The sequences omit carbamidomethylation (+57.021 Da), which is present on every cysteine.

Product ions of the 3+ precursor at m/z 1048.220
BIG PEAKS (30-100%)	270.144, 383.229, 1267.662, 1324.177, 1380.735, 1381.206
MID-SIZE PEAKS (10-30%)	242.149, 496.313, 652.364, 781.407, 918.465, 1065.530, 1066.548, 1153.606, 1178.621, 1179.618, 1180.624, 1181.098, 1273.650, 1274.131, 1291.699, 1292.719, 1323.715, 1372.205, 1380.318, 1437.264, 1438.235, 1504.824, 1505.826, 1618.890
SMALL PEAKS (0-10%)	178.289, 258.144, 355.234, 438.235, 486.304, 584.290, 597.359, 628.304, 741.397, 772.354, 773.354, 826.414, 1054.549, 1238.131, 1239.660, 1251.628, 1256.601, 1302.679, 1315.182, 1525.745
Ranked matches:
1. [Formyl]-QLLLTADDRVNPCIGGVILFHETLYEK | 0.40
2. other | 0.60
Neutral mass: 3141.638 Da
Labelled peaks: {"1179.62": "y9", "1505.83": "y13", "1618.89": "y14", "1180.62": "y20++", "1238.13": "y21++", "1273.65": "y22++", "1324.18": "y23++", "1437.26": "y25++", "270.14": "b2", "383.23": "b3", "496.31": "b4", "597.36": "b5", "1054.55": "b9", "1153.61": "b10", "1267.66": "b11", "258.14": "y2-H2O", "1315.18": "y23-H2O++", "1372.21": "y24-NH3++", "242.15": "a2", "355.23": "a3", "584.29": "PCIGGV internal"}

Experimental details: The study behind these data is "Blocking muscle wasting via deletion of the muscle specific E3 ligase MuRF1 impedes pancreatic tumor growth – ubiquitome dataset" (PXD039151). This one is from Mus musculus. The study asks whether the muscle-specific E3 ubiquitin ligase MuRF1 is required for muscle wasting caused by pancreatic cancer. Wild-type and MuRF1 knockout mice received orthotopic KPC pancreatic tumor cells or saline (sham), and tibialis anterior muscles were collected over tumor progression. This dataset covers the ubiquitinome, measured on pooled muscle samples per group. The proteins underwent trypsin digestion. Peptides were fragmented with HCD and the spectra were recorded on Orbitrap Fusion Lumos.